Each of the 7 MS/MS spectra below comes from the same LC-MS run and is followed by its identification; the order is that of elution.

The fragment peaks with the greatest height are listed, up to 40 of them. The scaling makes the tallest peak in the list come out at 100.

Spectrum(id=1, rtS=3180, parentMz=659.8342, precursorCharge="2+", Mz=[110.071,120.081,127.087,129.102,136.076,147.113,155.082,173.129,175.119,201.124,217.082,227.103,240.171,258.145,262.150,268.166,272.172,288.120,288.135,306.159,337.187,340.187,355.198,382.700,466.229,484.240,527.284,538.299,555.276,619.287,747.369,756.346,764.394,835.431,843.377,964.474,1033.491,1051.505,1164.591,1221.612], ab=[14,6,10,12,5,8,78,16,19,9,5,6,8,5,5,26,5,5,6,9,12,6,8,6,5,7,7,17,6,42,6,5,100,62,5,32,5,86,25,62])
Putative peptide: PGLSEAPELYSR (high, 99%)
Molecular formula: C58H91N15O20
Intensity explained: 86%
Residues the ladder does not order: P7-E8, L9-Y10
What each peak is: 764.394 (y_6) | 1051.505 (y_9) | 155.082 (b_2) | 835.431 (y_7) | 1221.612 (y_11) | 964.474 (y_8) | 268.166 (b_3) | 1164.591 (y_10) | 175.119 (y_1) | 538.299 (y_4) | 173.129 (internal LS-CO) | 337.187 (b_4-H2O) | 127.087 (a_2) | 201.124 (internal LS) | 355.198 (b_4) | 240.171 (a_3) | 527.284 (a_6) | 484.240 (b_5) | 340.187 (internal PEL) | 747.369 (y_6-NH3) | 555.276 (b_6) | 382.700 (y_6^2+) | 227.103 (internal PE) | 288.120 (internal SEA) | 136.076 (immonium Y) | 258.145 (internal GLS) | 262.150 (y_2) | 466.229 (b_5-H2O) | 217.082 (internal SE) | 1033.491 (y_9-H2O)

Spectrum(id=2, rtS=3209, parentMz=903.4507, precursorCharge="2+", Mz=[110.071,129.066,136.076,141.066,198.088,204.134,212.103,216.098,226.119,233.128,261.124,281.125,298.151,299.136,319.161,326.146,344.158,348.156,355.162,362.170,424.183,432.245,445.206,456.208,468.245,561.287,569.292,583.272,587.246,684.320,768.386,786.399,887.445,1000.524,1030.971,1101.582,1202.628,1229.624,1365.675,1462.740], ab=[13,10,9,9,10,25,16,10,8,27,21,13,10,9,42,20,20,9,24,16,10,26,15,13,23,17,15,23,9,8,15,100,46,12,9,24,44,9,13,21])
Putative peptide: AGTNPYTTITPQEIN(deam)GK (high, 99%)
Molecular formula: C78H124N20O29
Intensity explained: 83%
Residues the ladder does not order: A1-G2, T3-N4, P5-Y6, P11-Q12, G16-K17
What each peak is: 786.399 (y_7) | 887.445 (y_8) | 1202.628 (y_11) | 319.161 (y_3) | 233.128 (internal PY-CO) | 432.245 (y_4) | 204.134 (y_2) | 355.162 (internal PQE) | 1101.582 (y_10) | 468.245 (internal PQEI) | 583.272 (internal PQEIN(deam)) | 261.124 (internal PY) | 1462.740 (y_13) | 326.146 (b_4-H2O) | 344.158 (b_4) | 561.287 (y_5) | 212.103 (b_3-H2O) | 362.170 (internal PYT) | 768.386 (y_7-H2O) | 456.208 (internal TPQE) | 1000.524 (y_9) | 198.088 (internal TN-H2O) | 129.066 (b_2) | 424.183 (b_5-NH3) | 216.098 (internal TN) | 587.246 (b_6-NH3) | 136.076 (immonium Y) | 226.119 (internal PQ)

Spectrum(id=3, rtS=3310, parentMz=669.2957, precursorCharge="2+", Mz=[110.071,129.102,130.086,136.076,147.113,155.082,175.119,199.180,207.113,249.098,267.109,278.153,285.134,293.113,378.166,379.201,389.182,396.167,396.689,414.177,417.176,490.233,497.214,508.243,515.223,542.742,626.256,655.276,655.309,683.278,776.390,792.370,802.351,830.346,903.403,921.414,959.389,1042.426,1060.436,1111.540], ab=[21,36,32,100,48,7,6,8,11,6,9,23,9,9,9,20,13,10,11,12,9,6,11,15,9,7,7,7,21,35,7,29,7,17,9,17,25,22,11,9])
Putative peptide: (pyro)-QAAYEHFETMK (high, 99%)
Molecular formula: C60H84N14O19S
Intensity explained: 90%
Residues the ladder does not order: Q1-A3
What each peak is: 136.076 (immonium Y) | 147.113 (y_1) | 129.102 (y_1-H2O) | 683.278 (b_6) | 130.086 (y_1-NH3) | 792.370 (y_6) | 959.389 (b_8) | 278.153 (y_2) | 1042.426 (b_9-H2O) | 110.071 (immonium H) | 655.309 (y_5) | 379.201 (y_3) | 830.346 (b_7) | 921.414 (y_7) | 508.243 (y_4) | 389.182 (a_4) | 414.177 (internal EHF) | 1060.436 (b_9) | 396.689 (y_6^2+) | 396.167 (internal EHF-H2O) | 285.134 (internal HF) | 903.403 (y_7-H2O) | 417.176 (b_4) | 515.223 (internal HFET) | 293.113 (internal YE) | 267.109 (internal EH) | 378.166 (internal FET) | 802.351 (a_7) | 155.082 (a_2) | 542.742 (y_8^2+) | 490.233 (y_4-H2O) | 249.098 (internal EH-H2O)

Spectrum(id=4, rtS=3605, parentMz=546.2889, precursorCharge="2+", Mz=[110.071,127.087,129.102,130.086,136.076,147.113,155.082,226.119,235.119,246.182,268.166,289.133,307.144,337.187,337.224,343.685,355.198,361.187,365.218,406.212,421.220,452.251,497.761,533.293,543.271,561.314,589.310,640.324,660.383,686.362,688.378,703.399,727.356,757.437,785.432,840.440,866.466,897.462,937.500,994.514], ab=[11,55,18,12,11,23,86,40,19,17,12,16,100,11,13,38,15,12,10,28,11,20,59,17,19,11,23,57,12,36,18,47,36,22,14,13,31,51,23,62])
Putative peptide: PPGISPHVC(cam)K (high, 99%)
Molecular formula: C48H78N14O13S
Intensity explained: 78%
Residues the ladder does not order: none
What each peak is: 307.144 (y_2) | 155.082 (internal PG) | 994.514 (y_9) | 497.761 (y_9^2+) | 640.324 (y_5) | 127.087 (internal PG-CO) | 897.462 (y_8) | 343.685 (b_7^2+) | 686.362 (b_7) | 727.356 (y_6) | 406.212 (y_3) | 147.113 (y_1) | 589.310 (internal PGISPH) | 757.437 (a_8) | 452.251 (b_5) | 543.271 (y_4) | 235.119 (internal PH) | 129.102 (y_1-H2O) | 289.133 (y_2-H2O) | 355.198 (internal PGIS) | 785.432 (b_8) | 840.440 (y_7) | 337.224 (a_4) | 268.166 (internal PGI) | 130.086 (y_1-NH3) | 110.071 (immonium H) | 421.220 (internal SPHV) | 365.218 (b_4)

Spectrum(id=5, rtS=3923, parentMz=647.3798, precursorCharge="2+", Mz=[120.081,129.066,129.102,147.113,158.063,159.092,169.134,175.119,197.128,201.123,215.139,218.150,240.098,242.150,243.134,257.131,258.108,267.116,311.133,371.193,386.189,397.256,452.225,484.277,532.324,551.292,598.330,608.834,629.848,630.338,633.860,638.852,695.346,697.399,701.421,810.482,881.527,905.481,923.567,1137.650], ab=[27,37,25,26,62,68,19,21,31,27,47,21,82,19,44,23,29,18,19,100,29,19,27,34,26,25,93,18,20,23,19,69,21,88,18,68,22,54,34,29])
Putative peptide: LEQLLVGGSHLK (high, 99%)
Molecular formula: C58H100N16O17
Intensity explained: 34%
Residues the ladder does not order: L1-E2, G7-S9, H10-L11
What each peak is: 371.193 (b_3) | 598.330 (y_6) | 697.399 (y_7) | 215.139 (a_2) | 243.134 (b_2) | 923.567 (y_9) | 484.277 (b_4) | 147.113 (y_1) | 129.102 (y_1-H2O) | 397.256 (y_3)

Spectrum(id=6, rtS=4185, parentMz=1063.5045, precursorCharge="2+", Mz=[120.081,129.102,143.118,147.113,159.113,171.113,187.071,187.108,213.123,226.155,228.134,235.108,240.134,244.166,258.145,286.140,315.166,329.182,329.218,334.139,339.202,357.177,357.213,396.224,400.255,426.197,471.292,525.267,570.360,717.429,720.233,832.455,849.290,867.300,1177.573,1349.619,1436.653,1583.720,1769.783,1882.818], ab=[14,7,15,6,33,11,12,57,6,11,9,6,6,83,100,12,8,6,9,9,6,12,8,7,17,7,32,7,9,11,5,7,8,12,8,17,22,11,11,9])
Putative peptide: SVAVGEFSGDDTEDFVAGVPK (high, 99%)
Molecular formula: C93H140N22O35
Intensity explained: 92%
Residues the ladder does not order: S1-V2, G5-E6, G9-D10, D11-E13, G18-V19
What each peak is: 258.145 (b_3) | 244.166 (y_2) | 187.108 (b_2) | 159.113 (a_2) | 471.292 (y_5) | 1436.653 (y_14) | 400.255 (y_4) | 1349.619 (y_13) | 143.118 (internal VA-CO) | 120.081 (immonium F) | 286.140 (internal VGE) | 357.177 (internal AVGE) | 187.071 (internal GE) | 171.113 (internal VA) | 1769.783 (y_17) | 1583.720 (y_15) | 226.155 (y_2-H2O) | 717.429 (y_7) | 570.360 (y_6) | 228.134 (internal AVG) | 334.139 (internal GEF) | 329.218 (a_4) | 1882.818 (b_19) | 357.213 (b_4) | 1177.573 (y_11) | 832.455 (y_8) | 396.224 (b_5-H2O) | 129.102 (y_1-H2O) | 525.267 (b_6-H2O) | 147.113 (y_1) | 240.134 (b_3-H2O) | 235.108 (internal FS) | 339.202 (b_4-H2O)

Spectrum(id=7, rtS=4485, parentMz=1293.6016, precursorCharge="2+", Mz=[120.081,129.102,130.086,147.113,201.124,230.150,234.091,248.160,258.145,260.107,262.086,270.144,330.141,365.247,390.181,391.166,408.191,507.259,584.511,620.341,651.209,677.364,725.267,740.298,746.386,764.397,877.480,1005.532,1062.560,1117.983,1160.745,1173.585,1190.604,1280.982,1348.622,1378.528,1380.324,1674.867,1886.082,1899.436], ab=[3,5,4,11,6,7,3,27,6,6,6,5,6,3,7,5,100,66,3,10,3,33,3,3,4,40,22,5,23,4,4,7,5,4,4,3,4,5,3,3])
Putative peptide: GPC(cam)FTVISNQMC(cam)QGQLSGIVC(cam)TK via the M+1 peak (fairly high, 85%)
Molecular formula: C107H177N31O35S4
Intensity explained: 88%
Residues the ladder does not order: G1-Q13
What each peak is: 408.191 (y_3) | 507.259 (y_4) | 764.397 (y_7) | 677.364 (y_6) | 248.160 (y_2) | 1062.560 (y_10) | 877.480 (y_8) | 147.113 (y_1) | 620.341 (y_5) | 230.150 (y_2-H2O) | 390.181 (y_3-H2O) | 1173.585 (y_11-NH3) | 258.145 (internal LSG) | 201.124 (internal TV) | 330.141 (internal SNQ) | 262.086 (internal C(cam)T) | 260.107 (internal QM) | 1005.532 (y_9) | 391.166 (y_3-NH3) | 129.102 (y_1-H2O) | 746.386 (y_7-H2O) | 130.086 (y_1-NH3) | 120.081 (immonium F) | 234.091 (internal C(cam)T-CO)

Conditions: Sample: Homo sapiens. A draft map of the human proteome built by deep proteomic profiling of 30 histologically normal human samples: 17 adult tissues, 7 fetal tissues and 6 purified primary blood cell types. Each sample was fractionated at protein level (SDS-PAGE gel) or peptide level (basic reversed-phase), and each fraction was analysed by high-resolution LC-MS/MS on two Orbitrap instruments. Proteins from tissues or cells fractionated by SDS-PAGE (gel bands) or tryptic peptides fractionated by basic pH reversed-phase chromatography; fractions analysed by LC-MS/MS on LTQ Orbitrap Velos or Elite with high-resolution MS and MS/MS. Recorded for this sample: clinical group: histologically normal; time: adult; material: urinary bladder; extract: basic reversed-phase peptide fractionation; method: basic reversed-phase fractionation, LTQ Orbitrap Elite; fraction: 01. These are HCD spectra.